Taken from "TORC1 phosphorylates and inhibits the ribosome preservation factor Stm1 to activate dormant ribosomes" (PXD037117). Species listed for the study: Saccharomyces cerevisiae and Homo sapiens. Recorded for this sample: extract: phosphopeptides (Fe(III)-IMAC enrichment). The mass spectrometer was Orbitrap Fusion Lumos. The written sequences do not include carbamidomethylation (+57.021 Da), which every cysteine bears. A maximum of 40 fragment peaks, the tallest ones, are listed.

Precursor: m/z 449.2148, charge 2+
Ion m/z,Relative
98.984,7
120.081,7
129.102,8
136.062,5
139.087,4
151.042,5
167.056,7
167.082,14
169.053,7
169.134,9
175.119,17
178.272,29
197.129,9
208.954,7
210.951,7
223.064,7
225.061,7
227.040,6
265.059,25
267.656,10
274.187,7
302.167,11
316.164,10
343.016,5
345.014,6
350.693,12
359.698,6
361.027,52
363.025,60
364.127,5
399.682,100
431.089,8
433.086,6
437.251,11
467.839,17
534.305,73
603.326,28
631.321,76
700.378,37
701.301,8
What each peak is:
- a2, 169.134
- y1, 175.119
- b2, 197.129
- int PS[+79.9663], 265.059
- y4(2+), 267.656
- y2, 274.187
- y5-H3PO4(2+), 302.167
- y6-H3PO4(2+), 350.693
- b3, 364.127
- y6(2+), 399.682
- y3, 437.251
- y4, 534.305
- y5-H3PO4, 603.326
- y6-H3PO4, 700.378
- y5, 701.301
First choice: VPS[+79.9663]PYVR
ID confidence: very high
Elemental formula: C38H61N10O13P | Precursor neutral mass: 896.415 Da | Order not shown by the fragments: none